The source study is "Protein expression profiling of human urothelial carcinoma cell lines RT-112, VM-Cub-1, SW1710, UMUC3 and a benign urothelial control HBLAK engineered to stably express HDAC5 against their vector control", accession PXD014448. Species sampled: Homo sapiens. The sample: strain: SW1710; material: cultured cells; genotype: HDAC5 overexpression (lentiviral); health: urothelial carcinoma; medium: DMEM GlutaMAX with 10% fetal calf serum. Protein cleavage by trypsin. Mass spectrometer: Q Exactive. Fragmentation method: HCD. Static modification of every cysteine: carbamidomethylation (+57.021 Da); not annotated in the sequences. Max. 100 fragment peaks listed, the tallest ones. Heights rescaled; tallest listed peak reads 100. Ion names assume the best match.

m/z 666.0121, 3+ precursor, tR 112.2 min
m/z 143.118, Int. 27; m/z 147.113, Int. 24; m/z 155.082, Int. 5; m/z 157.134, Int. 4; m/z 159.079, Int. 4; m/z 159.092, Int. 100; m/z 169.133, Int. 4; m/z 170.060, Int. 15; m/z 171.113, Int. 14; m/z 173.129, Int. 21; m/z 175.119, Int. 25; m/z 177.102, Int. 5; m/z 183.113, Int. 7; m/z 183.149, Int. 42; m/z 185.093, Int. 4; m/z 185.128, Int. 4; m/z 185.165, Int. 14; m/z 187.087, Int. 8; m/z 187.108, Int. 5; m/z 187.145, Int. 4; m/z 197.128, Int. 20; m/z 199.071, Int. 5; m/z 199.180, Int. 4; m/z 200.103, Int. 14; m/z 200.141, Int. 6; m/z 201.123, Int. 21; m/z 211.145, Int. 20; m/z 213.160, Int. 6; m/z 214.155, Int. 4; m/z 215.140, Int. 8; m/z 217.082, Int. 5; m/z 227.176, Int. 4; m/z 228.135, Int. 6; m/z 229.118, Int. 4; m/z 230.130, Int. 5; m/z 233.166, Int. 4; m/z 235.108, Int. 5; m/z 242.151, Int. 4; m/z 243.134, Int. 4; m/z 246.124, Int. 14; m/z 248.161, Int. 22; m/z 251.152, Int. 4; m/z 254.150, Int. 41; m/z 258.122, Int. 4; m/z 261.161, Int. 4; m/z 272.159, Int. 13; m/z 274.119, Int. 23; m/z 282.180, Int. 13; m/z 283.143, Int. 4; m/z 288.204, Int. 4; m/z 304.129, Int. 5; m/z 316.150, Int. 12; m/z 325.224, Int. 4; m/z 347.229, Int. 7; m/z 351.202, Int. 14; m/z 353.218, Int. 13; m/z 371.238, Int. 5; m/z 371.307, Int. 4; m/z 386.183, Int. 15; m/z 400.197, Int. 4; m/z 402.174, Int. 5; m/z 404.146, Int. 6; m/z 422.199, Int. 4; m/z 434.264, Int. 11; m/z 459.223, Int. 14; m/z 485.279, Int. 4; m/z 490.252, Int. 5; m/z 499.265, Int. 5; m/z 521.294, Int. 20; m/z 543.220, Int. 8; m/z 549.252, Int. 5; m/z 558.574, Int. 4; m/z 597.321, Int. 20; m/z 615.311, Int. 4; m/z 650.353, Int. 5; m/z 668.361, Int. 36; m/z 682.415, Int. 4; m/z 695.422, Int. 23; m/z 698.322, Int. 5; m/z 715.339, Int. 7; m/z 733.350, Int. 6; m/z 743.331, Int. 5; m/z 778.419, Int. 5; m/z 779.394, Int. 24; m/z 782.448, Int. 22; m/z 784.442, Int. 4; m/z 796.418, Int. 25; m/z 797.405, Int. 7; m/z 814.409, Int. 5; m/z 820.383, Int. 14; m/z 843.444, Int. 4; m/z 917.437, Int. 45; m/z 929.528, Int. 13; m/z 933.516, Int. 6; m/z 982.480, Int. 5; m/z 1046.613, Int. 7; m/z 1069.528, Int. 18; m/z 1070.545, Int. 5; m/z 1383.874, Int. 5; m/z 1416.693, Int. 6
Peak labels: 147.11 -> y1; 248.16 -> y2; 347.23 -> y3; 434.26 -> y4; 521.29 -> y5; 668.36 -> y6; 796.42 -> y7; 1069.53 -> y9; 258.12 -> b2; 386.18 -> b3; 499.27 -> b4; 715.34 -> b6; 814.41 -> b7; 650.35 -> y6-H2O; 778.42 -> y7-H2O; 779.39 -> y7-NH3; 797.41 -> y14-NH3^2; 698.32 -> b6-NH3; 230.13 -> a2; 316.15 -> SEV internal; 402.17 -> SWQ internal; 159.09 -> W immonium
Suggested sequence: WAQLSEVLSWQFSSVTK (confidence 0.99)
Chemical formula: C93H138N22O27 | Calculated mass: 1995.0102 Da | Precursor mass error: +2.1 ppm | Matched intensity: 32% | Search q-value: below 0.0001 | Protein match: Signal transducer and activator of transcription 1-alpha/beta (STAT1, P42224) | Residues: 495-511 | Taxon: Homo sapiens | Neutral mass: 1995.014 Da | Residues whose order the peaks leave open: W1-A2, S5-E6, S9-W10